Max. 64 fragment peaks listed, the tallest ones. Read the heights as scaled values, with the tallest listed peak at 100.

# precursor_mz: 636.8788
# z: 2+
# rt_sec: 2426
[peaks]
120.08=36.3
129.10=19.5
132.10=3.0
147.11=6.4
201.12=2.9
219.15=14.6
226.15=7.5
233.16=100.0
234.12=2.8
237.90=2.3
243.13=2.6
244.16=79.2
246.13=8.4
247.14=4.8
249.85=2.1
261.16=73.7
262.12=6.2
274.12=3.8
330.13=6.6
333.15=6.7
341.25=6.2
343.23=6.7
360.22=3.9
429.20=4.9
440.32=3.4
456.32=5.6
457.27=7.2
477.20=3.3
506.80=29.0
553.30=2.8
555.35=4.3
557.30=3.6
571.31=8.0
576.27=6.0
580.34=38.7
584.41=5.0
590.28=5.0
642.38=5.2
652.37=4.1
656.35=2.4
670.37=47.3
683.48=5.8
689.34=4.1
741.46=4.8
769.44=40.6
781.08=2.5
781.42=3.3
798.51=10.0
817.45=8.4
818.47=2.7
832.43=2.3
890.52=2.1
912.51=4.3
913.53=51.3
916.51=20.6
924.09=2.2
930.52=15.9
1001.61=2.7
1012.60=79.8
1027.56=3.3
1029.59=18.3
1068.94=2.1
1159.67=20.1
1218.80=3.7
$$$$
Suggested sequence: IFVDDVKLVPK
Posterior probability: 99%
Close rivals: nothing close
Mods: none
Chemical formula: C61H101N13O16
Calculated mass: 1271.7489 Da
Source protein: Secernin-1 (SCRN1, Q12765)
Protein positions: 309-319
Protein's organism: Homo sapiens
Measured neutral mass: 1271.743 Da
Order not shown by the fragments: none
Explained peaks:
233.16 a2
1012.60 y9
244.16 y2
261.16 b2
913.53 y8
580.34 y10 2+
120.08 F immonium
506.80 y9 2+
1159.67 y10
129.10 y1-H2O
1029.59 b9
930.52 b8
219.15 internal FV-CO
798.51 y7
817.45 b7
226.15 y2-H2O
457.27 y8 2+
343.23 y3
330.13 internal VDD
147.11 y1
341.25 internal VKL
683.48 y6
456.32 y4
590.28 b5
584.41 y5
429.20 internal VDDV
247.14 internal FV
912.51 b8-H2O
689.34 b6
360.22 b3
440.32 internal VKLV
477.20 internal FVDD

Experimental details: Sampled organism(s): Homo sapiens. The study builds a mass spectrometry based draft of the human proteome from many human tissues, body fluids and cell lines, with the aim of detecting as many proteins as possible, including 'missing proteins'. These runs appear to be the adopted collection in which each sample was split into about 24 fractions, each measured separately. Fragmentation was done with HCD.